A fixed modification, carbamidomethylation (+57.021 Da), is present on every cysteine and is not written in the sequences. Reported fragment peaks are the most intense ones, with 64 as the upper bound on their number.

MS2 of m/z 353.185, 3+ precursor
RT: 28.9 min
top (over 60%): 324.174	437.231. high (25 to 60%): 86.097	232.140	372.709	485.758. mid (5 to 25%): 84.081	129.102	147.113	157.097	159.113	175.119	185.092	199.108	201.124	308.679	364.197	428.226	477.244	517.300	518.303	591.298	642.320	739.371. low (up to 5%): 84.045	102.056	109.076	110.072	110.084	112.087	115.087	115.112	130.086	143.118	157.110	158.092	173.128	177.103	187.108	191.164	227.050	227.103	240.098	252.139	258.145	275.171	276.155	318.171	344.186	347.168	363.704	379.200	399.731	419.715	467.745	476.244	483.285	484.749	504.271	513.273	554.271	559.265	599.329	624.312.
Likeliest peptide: SPEQLRDGR (99%)
Chemical formula: C42H72N16O16 | Monoisotopic mass: 1056.5312 Da | Backbone bonds with an ion: 8 of 8 | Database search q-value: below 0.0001 | Observed mass: 1056.533 Da | Residues the ladder does not order: none
Peaks accounted for: 175.119 is y1 | 232.140 is y2 | 347.168 is y3 | 252.139 is y4²⁺ | 308.679 is y5²⁺ | 372.709 is y6²⁺ | 437.231 is y7²⁺ | 485.758 is y8²⁺ | 324.174 is y8³⁺ | 185.092 is b2 | 157.110 is y1-H2O | 158.092 is y1-NH3 | 599.329 is y5-NH3 | 363.704 is y6-H2O²⁺ | 364.197 is y6-NH3²⁺ | 428.226 is y7-H2O²⁺ | 477.244 is y8-NH3²⁺ | 157.097 is a2 | 199.108 is internal PE-CO | 227.103 is internal PE | 739.371 is internal PEQLRD | 84.045 is immonium E-H2O | 86.097 is immonium L/I | 102.056 is immonium E | 112.087 is immonium R-NH3

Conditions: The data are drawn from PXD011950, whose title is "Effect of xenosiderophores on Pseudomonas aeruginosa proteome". In terms of species, the sample is from Pseudomonas aeruginosa PAO1. Digested with trypsin. The mass spectrometer was Q Exactive.